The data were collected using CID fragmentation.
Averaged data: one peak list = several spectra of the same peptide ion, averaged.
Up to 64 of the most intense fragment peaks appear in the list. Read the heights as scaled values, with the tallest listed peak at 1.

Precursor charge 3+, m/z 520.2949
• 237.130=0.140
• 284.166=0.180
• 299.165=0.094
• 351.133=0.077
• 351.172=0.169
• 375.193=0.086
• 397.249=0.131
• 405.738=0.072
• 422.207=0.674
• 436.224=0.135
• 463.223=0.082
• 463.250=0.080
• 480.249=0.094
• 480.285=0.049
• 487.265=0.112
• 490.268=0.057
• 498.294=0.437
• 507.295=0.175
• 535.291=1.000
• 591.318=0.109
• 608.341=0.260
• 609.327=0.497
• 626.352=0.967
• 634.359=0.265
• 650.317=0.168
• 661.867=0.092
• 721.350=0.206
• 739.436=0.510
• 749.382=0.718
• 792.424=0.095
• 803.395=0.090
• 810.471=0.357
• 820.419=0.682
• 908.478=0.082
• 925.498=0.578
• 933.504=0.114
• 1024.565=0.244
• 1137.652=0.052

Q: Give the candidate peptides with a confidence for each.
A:
* VHNAIVDALQTLHK - near certain, 99%

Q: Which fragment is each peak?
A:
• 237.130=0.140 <b(2)>
• 284.166=0.180 <y(2)>
• 299.165=0.094 <int(NAI)>
• 351.133=0.077 <unassigned>
• 351.172=0.169 <b(3)>
• 375.193=0.086 <b(7)++>
• 397.249=0.131 <y(3)>
• 405.738=0.072 <y(7)++>
• 422.207=0.674 <b(4)>
• 436.224=0.135 <int(HNAI)>
• 463.223=0.082 <unassigned>
• 463.250=0.080 <y(8)++>
• 480.249=0.094 <int(QTLH)>
• 480.285=0.049 <y(4)-H2O>
• 487.265=0.112 <y(13)+++>
• 490.268=0.057 <unassigned>
• 498.294=0.437 <y(4)>
• 507.295=0.175 <a(5)>
• 535.291=1.000 <b(5)>
• 591.318=0.109 <unassigned>
• 608.341=0.260 <y(5)-H2O>
• 609.327=0.497 <y(5)-NH3>
• 626.352=0.967 <y(5)>
• 634.359=0.265 <b(6)>
• 650.317=0.168 <unassigned>
• 661.867=0.092 <y(12)++>
• 721.350=0.206 <unassigned>
• 739.436=0.510 <y(6)>
• 749.382=0.718 <b(7)>
• 792.424=0.095 <a(8)>
• 803.395=0.090 <b(8)-NH3>
• 810.471=0.357 <y(7)>
• 820.419=0.682 <b(8)>
• 908.478=0.082 <y(8)-NH3>
• 925.498=0.578 <y(8)>
• 933.504=0.114 <b(9)>
• 1024.565=0.244 <y(9)>
• 1137.652=0.052 <y(10)>